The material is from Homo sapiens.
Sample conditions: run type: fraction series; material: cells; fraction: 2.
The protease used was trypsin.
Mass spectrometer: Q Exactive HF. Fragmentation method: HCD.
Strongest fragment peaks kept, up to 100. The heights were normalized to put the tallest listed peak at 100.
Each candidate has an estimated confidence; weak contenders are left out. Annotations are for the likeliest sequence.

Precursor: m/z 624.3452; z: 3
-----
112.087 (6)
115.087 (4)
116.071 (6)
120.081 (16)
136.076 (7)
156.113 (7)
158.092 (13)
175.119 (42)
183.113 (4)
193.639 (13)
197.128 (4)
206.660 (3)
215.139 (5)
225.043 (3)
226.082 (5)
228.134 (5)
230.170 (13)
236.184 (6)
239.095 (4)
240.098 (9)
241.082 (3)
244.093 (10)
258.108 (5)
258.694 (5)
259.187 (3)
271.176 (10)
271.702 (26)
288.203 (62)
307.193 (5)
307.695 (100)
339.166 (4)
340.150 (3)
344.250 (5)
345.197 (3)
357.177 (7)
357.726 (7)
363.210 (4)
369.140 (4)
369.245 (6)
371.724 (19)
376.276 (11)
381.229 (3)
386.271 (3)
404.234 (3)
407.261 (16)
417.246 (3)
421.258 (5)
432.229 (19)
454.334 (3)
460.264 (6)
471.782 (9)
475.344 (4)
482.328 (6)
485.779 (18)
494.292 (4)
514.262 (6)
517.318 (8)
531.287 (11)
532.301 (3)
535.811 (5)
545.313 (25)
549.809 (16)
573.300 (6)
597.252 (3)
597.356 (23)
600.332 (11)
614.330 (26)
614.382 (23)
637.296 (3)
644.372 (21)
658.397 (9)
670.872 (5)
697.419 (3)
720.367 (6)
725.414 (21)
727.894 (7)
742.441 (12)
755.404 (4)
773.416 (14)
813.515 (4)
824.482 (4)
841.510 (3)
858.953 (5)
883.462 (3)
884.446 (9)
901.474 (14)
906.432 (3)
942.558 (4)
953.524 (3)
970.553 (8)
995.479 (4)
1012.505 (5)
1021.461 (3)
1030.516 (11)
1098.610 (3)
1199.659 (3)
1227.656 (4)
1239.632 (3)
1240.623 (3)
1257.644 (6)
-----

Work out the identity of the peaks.
  175.119 y1
  288.203 y2
  417.246 y3
  531.287 y4
  644.372 y5
  773.416 y6
  901.474 y7
  1030.516 y8
  1257.644 y10
  386.271 b1
  193.639 b1^2
  614.382 b3
  307.695 b3^2
  742.441 b4
  371.724 b4^2
  841.510 b5
  421.258 b5^2
  970.553 b6
  485.779 b6^2
  1098.610 b7
  549.809 b7^2
  1227.656 b8
  614.330 b8^2
  670.872 b9^2
  727.894 b10^2
  158.092 y1-NH3
  271.176 y2-NH3
  514.262 y4-NH3
  755.404 y6-H2O
  883.462 y7-H2O
  884.446 y7-NH3
  1012.505 y8-H2O
  1239.632 y10-H2O
  1240.623 y10-NH3
  482.328 b2-NH3
  597.356 b3-NH3
  725.414 b4-NH3
  363.210 b4-NH3^2
  824.482 b5-NH3
  953.524 b6-NH3
  813.515 a5
  942.558 a6
  1199.659 a8
  228.134 int(QV)
  240.098 int(EQ-H2O)
  244.093 int(DQ)
  258.108 int(EQ)
  357.177 int(LDQ)
  112.087 Imm-R-NH3
  230.170 intact tag

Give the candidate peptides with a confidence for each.
[TMT6plex]-RLDQVEQELNELR
Chance of being right: 0.99
Not ruled out: none

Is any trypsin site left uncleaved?
1 found, after R1.

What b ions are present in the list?
b1, b3, b4, b5, b6, b7, b8, b9 and b10.

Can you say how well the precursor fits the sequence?
The theoretical m/z is 624.3443, which gives an error of +1.4 ppm.

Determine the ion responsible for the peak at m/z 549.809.
At m/z 549.809: b7^2, corresponding to the first 7 residues (RLDQVEQ), charge 2+.